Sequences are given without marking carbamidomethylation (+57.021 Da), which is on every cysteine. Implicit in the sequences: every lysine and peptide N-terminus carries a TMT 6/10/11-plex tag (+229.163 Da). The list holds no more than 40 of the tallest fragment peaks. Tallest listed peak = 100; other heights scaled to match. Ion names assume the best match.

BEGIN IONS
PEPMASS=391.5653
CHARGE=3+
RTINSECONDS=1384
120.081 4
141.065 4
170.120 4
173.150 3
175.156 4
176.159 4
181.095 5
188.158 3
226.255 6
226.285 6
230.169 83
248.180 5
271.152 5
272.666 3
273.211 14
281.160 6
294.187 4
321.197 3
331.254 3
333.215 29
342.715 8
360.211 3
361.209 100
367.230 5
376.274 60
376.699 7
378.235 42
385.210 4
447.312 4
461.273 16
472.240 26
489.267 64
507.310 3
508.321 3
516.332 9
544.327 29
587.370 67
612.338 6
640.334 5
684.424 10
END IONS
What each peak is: y1 +K at 376.274, y2 +A at 447.312, y3 +S[Dehydrated] at 516.332, y4 +A at 587.370, y4²⁺ at 294.187, y5 +P at 684.424, y5²⁺ at 342.715, b1 +M at 361.209, b2 +Q at 489.267, b2-NH3 at 472.240, b4-NH3 at 640.334, a1 at 333.215, a2 at 461.273, internal AS[Dehydrated] at 141.065, tag ion at 230.169
Sequences that fit:
1) MQPAS[Dehydrated]AK	90%
Mods: dehydration on S5 | Chemical formula: C46[13C]8H91N11[15N]2O13S | Share of listed intensity explained: 73% | Bonds covered: 6 of 6 | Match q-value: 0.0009 | Taxon: Homo sapiens | Observed mass: 1171.674 Da

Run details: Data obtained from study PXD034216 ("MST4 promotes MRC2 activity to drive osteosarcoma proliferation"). The sample was obtained from Homo sapiens. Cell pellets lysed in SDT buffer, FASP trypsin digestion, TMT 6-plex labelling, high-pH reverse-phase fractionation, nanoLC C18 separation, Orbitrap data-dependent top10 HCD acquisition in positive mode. The sample: strain: SaOS-2; material: osteosarcoma cells; tmt mix: MST4 overexpression and empty vector control, three replicates each. Digestion was done with trypsin. Which instrument and fragmentation? Orbitrap Fusion and HCD.